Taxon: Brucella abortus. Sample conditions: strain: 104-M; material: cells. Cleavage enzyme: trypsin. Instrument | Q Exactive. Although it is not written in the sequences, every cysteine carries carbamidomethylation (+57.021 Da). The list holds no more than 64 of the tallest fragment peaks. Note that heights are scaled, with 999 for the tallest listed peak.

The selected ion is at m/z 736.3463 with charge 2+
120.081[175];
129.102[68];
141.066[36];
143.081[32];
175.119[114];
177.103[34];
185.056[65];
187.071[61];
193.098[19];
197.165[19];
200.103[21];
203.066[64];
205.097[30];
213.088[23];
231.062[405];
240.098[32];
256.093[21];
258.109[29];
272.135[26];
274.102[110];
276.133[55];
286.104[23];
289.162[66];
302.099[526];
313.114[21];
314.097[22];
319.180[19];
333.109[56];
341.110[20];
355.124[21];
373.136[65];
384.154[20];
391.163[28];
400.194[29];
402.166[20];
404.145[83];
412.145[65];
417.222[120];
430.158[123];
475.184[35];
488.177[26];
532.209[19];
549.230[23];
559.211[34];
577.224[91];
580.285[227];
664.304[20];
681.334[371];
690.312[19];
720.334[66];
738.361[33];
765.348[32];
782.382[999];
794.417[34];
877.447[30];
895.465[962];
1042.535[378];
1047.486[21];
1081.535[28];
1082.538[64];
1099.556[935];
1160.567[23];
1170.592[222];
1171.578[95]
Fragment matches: y1 +R at 175.119 | y2 +N at 289.162 | y3 +Q at 417.222 | y4 +Y at 580.285 | y5 +T at 681.334 | y6 +T at 782.382 | y7 +L at 895.465 | y8 +F at 1042.535 | y9 +G at 1099.556 | y10 +A at 1170.592 | b2 +DD at 231.062 | b3 +A at 302.099 | b4 +A at 373.136 | b5 +G at 430.158 | b6 +F at 577.224 | b7 +L at 690.312 | y2-NH3 at 272.135 | y3-NH3 at 400.194 | y5-NH3 at 664.304 | y6-NH3 at 765.348 | y7-H2O at 877.447 | y9-NH3 at 1082.538 | b4-H2O at 355.124 | b5-H2O at 412.145 | b6-H2O at 559.211 | a2 at 203.066 | a3 at 274.102 | a5 at 402.166 | a6 at 549.230 | internal-AA at 143.081 | internal-GF-CO at 177.103 | internal-DA at 187.071 | internal-AAG at 200.103 | internal-GF at 205.097 | internal-DAA at 258.109 | internal-AGF at 276.133 | immonium F at 120.081
Proposed sequence: DDAAGFLTTYQNR (0.99)
Modified residues: none; Explained intensity: 87%; Bonds covered: 11 of 12; Protein: Pyruvate, phosphate dikinase (ppdK, Q57EM2); Location: 793-805; Neutral mass: 1470.678 Da; Residues the ladder does not order: none